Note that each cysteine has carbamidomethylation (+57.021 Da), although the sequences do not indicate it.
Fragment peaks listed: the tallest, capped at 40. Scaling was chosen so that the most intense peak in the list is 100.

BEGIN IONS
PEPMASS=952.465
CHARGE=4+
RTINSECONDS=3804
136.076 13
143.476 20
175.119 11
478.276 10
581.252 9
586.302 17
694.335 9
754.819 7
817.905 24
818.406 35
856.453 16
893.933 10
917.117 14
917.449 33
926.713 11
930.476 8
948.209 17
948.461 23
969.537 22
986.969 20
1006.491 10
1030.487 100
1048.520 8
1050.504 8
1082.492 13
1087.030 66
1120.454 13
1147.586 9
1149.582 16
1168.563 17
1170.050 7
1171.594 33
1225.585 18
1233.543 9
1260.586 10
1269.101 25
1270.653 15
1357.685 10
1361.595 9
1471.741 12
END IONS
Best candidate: ATDLRADLLSDVSNYISADDTAHDLKDANIDW[+3.9949]LR (0.40); anything else (0.60)
Neutral mass: 3805.831 Da
Peak labels: 175.12 (y1), 478.28 (y3), 1006.49 (y8), 893.93 (y15²⁺), 986.97 (y17²⁺), 1030.49 (y18²⁺), 1087.03 (y19²⁺), 1168.56 (y20²⁺), 1225.59 (y21²⁺), 1269.10 (y22²⁺), 856.45 (b8), 969.54 (b9), 1171.59 (b11), 586.30 (b11²⁺), 1270.65 (b12), 1357.69 (b13), 1471.74 (b14), 817.91 (b15²⁺), 1260.59 (y22-NH3²⁺), 948.21 (precursor-NH3⁴⁺), 136.08 (imm Y), 818.41 (b15²⁺ M+1), 948.46 (precursor-NH3⁴⁺ M+1)

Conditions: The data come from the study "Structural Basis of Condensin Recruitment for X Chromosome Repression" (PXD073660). organism=Caenorhabditis elegans. The study asks how the C. elegans dosage compensation condensin IDC is recruited to the X chromosomes and identifies SDC-3 as an adaptor binding the DPY-27 elbow. Purified recombinant condensin IDC subcomplexes and SDC-3 fragments were cross-linked with BS3 and analysed by cross-linking mass spectrometry to support cryo-EM structural modelling. Proteins were cut into peptides with trypsin. Run on Orbitrap Ascend.